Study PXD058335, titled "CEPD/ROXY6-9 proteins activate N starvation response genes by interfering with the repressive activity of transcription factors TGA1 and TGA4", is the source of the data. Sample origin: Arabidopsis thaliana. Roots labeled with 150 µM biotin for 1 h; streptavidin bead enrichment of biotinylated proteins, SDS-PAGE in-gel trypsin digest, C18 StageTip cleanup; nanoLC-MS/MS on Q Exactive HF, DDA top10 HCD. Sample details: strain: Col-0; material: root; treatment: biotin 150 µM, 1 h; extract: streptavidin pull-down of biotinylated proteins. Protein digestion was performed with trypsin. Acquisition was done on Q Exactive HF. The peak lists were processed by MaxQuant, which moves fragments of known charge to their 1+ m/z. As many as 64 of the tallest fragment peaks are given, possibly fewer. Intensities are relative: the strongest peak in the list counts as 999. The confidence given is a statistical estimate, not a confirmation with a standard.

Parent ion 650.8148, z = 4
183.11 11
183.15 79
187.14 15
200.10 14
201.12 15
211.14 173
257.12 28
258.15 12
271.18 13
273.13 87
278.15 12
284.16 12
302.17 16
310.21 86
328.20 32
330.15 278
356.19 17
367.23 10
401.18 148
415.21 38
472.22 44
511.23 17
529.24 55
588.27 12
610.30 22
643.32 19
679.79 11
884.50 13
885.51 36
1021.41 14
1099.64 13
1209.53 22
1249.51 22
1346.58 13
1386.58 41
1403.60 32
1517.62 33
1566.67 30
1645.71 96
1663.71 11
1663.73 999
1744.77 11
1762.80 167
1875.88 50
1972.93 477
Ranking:
#1 [+27.9949]-IMGAAGVPLVPGYHGHEQDIDHMK [probable]
Explained intensity: 89% | Cleavages seen: 15 of 23 | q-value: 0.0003 | Residues whose order the peaks leave open: I1-M2, G12-Y13, G15-D19, I20-D21, M23-K24
Fragment assignments:
183.11 11 ?
183.15 79 internal PL-CO
187.14 15 ?
200.10 14 internal GAA
201.12 15 ?
211.14 173 internal PL
257.12 28 internal GAAG
258.15 12 ?
271.18 13 ?
273.13 87 b2
278.15 12 y2
284.16 12 ?
302.17 16 ?
310.21 86 internal VPL
328.20 32 ?
330.15 278 b3
356.19 17 ?
367.23 10 internal GVPL
401.18 148 b4
415.21 38 y3
472.22 44 b5
511.23 17 b6-H2O
529.24 55 b6
588.27 12 y15+++
610.30 22 b7-H2O
643.32 19 y5
679.79 11 ?
884.50 13 ?
885.51 36 ?
1021.41 14 ?
1099.64 13 ?
1209.53 22 y10
1249.51 22 ?
1346.58 13 y11
1386.58 41 ?
1403.60 32 ?
1517.62 33 ?
1566.67 30 y13
1645.71 96 y14-H2O
1663.71 11 ?
1663.73 999 y14
1744.77 11 y15-H2O
1762.80 167 y15
1875.88 50 y16
1972.93 477 y17